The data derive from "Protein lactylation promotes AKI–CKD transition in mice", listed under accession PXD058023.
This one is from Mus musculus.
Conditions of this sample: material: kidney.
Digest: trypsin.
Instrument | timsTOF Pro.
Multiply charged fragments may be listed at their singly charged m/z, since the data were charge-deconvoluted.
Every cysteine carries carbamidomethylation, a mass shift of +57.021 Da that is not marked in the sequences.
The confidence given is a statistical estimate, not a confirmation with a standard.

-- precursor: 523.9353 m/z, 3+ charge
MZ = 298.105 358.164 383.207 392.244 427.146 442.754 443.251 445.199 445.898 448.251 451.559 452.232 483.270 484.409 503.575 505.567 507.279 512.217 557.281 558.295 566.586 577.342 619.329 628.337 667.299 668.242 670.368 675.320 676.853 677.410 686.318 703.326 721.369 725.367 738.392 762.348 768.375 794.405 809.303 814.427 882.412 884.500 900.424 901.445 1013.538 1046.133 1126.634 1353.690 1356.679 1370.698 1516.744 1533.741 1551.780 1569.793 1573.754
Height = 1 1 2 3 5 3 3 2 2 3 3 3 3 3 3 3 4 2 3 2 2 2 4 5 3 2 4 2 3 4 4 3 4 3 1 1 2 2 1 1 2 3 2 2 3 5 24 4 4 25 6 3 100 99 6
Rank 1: QADEIEK(hib)ILCHK
Probability correct: 0.90
Modifications: hydroxyisobutyrylation on K7; Calculated monoisotopic mass: 1568.7868 Da; Mass error: -1.8 ppm; Protein match: Actin-related protein 2/3 complex subunit 4 (Arpc4, P59999); Organism: Mus musculus; Neutral mass: 1568.784 Da; Order not shown by the fragments: L9-K12
What each peak is:
| m/z | ion |
|---|---|
| 298.105 | b3-NH3+ |
| 427.146 | b4-NH3+ |
| 442.754 | y6++ |
| 507.279 | y7++ |
| 557.281 | y4+ |
| 619.329 | y9-H2O++ |
| 628.337 | y9++ |
| 670.368 | y5+ |
| 676.853 | y10-H2O++ |
| 721.369 | y11++ |
| 882.412 | b7-H2O+ |
| 884.500 | y6+ |
| 900.424 | b7+ |
| 1013.538 | y7+ |
| 1126.634 | y8+ |
| 1353.690 | y10-NH3+ |
| 1370.698 | y10+ |
| 1569.793 | parent+ |